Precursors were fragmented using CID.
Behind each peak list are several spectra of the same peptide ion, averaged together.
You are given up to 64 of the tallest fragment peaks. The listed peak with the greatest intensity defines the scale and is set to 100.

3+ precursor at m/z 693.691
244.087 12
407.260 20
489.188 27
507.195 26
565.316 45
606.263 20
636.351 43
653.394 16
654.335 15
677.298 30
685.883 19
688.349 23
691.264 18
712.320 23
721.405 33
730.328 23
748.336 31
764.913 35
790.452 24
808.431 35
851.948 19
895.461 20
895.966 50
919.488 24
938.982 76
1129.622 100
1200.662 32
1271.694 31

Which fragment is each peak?
y3 407.260, y5 653.394, y6 790.452, y7 919.488, y9 1129.622, y9^2 565.316, y10 1200.662, y11 1271.694, y11^2 636.351, y12^2 685.883, y13^2 721.405, y14^2 764.913, y15^2 808.431, y16^2 851.948, y17^2 895.461, y18^2 938.982, b8-H2O 691.264

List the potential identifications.
AMSSSSSAVAAPIEHFVLFK
Chance of being right: 99%
Runners-up: none in contention